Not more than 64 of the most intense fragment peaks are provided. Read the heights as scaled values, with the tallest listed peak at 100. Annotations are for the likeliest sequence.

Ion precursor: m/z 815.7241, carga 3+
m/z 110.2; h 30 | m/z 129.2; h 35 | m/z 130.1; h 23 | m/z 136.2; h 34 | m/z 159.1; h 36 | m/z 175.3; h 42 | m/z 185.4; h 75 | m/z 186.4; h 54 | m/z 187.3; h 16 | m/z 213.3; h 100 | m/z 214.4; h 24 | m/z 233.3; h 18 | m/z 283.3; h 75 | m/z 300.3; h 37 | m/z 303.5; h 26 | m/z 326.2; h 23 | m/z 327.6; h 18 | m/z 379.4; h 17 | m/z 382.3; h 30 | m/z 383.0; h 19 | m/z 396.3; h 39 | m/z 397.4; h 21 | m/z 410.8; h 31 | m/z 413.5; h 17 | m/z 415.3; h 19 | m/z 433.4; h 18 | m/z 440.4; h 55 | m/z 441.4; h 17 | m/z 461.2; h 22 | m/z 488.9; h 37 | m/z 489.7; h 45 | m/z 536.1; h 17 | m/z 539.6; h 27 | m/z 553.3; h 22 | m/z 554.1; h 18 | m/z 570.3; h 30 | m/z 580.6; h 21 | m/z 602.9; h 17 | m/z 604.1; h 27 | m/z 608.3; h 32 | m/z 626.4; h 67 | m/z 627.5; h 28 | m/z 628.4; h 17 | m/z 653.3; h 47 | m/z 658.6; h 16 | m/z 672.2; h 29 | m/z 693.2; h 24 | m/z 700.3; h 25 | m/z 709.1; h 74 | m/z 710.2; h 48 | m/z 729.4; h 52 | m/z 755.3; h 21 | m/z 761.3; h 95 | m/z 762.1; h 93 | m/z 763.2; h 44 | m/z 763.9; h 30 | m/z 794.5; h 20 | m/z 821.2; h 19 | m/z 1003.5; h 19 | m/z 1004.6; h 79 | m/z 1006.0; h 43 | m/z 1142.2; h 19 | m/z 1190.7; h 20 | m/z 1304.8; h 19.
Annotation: 175.3 is y1 +R, 440.4 is y3 +HQ, 626.4 is y4 +W, 382.3 is y5(2+) +H, 410.8 is y6(2+) +G, 488.9 is y8(2+) +GV, 602.9 is y10(2+) +VE, 761.3 is y19(3+), 433.4 is b4, 570.3 is b5 +H, 658.6 is y11-H2O(2+), 300.3 is b3-H2O, 415.3 is b4-H2O, 794.5 is b7-H2O, 233.3 is a2, 553.3 is y9(2+) or b5-NH3, 110.2 is Imm-H, 136.2 is Imm-Y, 159.1 is Imm-W, 441.4 is y3 M+1, 627.5 is y4 M+1
Best hit: YPGDHELLWEVEGVGHWHQR at M+1
Estimated confidence: fairly confident
Chemical formula: C112H154N32O31; Monoisotopic mass: 2443.1458 Da; Bonds covered: 10 of 19; Source protein: Soluble lamin-associated protein of 75 kDa (Fam169a, Q5XG69); Position in protein: 232-251; Species: Mus musculus; Observed mass: 2444.150 Da (M+1 peak); Order not fixed by the main ion series: P2-D4, E6-E10, V11-E12, G13-V14, H18-Q19

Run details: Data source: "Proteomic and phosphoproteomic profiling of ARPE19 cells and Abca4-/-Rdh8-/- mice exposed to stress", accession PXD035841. Species listed for the study: Homo sapiens and Mus musculus. Experimental condition: genotype: Abca4-/-Rdh8-/- double knockout; material: retina. Digest: trypsin. Spectra were recorded on Orbitrap Fusion Lumos using HCD fragmentation. Fragments were measured at unit resolution, so match them within 0.5 m/z.